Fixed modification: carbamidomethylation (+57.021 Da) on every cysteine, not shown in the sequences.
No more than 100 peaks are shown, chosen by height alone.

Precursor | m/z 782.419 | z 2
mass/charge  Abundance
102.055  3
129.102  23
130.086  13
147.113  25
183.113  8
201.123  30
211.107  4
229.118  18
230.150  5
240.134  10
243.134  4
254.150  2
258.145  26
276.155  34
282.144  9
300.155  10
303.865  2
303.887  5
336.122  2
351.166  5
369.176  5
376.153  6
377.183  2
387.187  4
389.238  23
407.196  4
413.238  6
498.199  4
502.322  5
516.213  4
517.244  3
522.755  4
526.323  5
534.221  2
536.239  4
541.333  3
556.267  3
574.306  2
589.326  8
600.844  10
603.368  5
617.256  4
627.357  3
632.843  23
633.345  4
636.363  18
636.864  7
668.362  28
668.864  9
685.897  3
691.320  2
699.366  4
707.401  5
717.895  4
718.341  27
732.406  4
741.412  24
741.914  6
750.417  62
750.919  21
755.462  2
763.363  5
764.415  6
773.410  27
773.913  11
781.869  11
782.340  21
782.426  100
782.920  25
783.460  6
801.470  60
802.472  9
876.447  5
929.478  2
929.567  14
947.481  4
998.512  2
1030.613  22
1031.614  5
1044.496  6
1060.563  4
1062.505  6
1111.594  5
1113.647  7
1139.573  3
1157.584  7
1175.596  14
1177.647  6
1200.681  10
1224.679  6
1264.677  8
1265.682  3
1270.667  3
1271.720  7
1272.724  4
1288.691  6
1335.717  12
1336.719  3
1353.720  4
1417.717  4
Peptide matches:
- Q(deam)VASM(ox)TKPTTIIEK (confidence 99%)
Mods: deamidation on Q1 and oxidation on M5; Calculated mass: 1562.8226 Da; Explained intensity: 69%; Bonds covered: 12 of 13; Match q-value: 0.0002; Protein: Fatty acid-binding protein, heart (FABP3, P05413); Position in protein: 32-45; Taxon: Homo sapiens; Observed mass: 1562.823 Da; Order taken from the database: P8-T9
Identified fragments: 147.113: y1+, 276.155: y2+, 389.238: y3+, 502.322: y4+, 603.368: y5+, 801.470: y7+, 929.567: y8+, 1030.613: y9+, 1177.647: y10+, 589.326: y10++, 1264.677: y11+, 632.843: y11++, 1335.717: y12+, 668.362: y12++, 717.895: y13++, 229.118: b2+, 300.155: b3+, 387.187: b4+, 534.221: b5+, 763.363: b7+, 1062.505: b10+, 1175.596: b11+, 1417.717: b13+, 129.102: y1-H2O+, 130.086: y1-NH3+, 258.145: y2-H2O+, 1113.647: y10-CH4SO+, 1200.681: y11-CH4SO+, 600.844: y11-CH4SO++, 1271.720: y12-CH4SO+, 636.363: y12-CH4SO++, 685.897: y13-CH4SO++, 211.107: b2-H2O+, 282.144: b3-H2O+, 369.176: b4-H2O+, 516.213: b5-H2O+, 617.256: b6-H2O+, 699.366: b7-CH4SO+, 998.512: b10-CH4SO+, 1044.496: b10-H2O+, 522.755: b10-H2O++, 1111.594: b11-CH4SO+, 1157.584: b11-H2O+, 1224.679: b12-CH4SO+, 1270.667: b12-H2O+, 1353.720: b13-CH4SO+, 102.055: a1+, 201.123: a2+, 750.417: precursor-CH4SO++, 773.410: precursor-H2O++, 230.150: internal TK, 243.134: internal IE, 336.122: internal SM(ox)T, 377.183: internal M(ox)TK, 413.238: internal PTTI, 526.323: internal PTTII, 633.345: y11++ isotope, 636.864: y12-CH4SO++ isotope, 668.864: y12++ isotope, 750.919: precursor-CH4SO++ isotope, 773.913: precursor-H2O++ isotope, 802.472: y7+ isotope, 1031.614: y9+ isotope, 1265.682: y11+ isotope, 1272.724: y12-CH4SO+ isotope, 1336.719: y12+ isotope

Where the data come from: The biological source of the sample is Homo sapiens. Sample details: material: right atrium biopsy; clinical group: mitral valve regurgitation; fraction: 10. Protease for the digest: trypsin. Note that the data were acquired on Q Exactive with HCD fragmentation.